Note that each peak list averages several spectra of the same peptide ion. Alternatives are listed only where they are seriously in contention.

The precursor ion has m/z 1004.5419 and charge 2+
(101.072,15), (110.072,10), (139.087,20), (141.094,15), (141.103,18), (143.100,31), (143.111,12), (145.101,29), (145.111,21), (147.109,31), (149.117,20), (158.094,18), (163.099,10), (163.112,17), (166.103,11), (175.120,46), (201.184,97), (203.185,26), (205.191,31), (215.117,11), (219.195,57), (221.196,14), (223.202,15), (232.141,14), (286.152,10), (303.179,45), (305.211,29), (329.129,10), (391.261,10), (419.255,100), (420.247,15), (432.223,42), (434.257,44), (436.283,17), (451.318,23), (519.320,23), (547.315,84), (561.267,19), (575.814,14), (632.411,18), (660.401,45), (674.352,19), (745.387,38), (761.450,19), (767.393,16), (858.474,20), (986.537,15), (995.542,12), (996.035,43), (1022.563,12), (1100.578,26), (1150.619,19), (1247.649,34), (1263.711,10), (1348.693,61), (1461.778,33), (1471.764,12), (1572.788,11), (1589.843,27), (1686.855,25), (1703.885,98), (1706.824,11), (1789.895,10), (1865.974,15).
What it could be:
1. [+304.2054]-NQLTFNQIALEEAGR, 0.99
Mods: an iTRAQ 8-plex tag on the N-terminus
Molecular formula: C80[13C]7H142N25[15N]O28
Explained intensity: 53%
Cleavages seen: 14 of 14
Protein match: DNA polymerase I (polA, P00582)
Residues: 482-496
Ion assignments: 101.072 is imm Q; 158.094 is y1-NH3; 175.120 is y1; 215.117 is y2-NH3; 232.141 is y2; 286.152 is y3-NH3; 303.179 is y3; 305.211 is intact tag; 391.261 is a1; 419.255 is b1; 432.223 is y4; 519.320 is a2; 547.315 is b2; 561.267 is y5; 632.411 is a3; 660.401 is b3; 674.352 is y6; 745.387 is y7; 761.450 is b4; 858.474 is y8; 986.537 is y9; 995.542 is parent-H2O^2; 996.035 is parent-NH3^2; 1022.563 is b6; 1100.578 is y10; 1150.619 is b7; 1247.649 is y11; 1263.711 is b8; 1348.693 is y12; 1461.778 is y13; 1589.843 is y14

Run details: Sample organism: Escherichia coli. The data were collected using HCD fragmentation.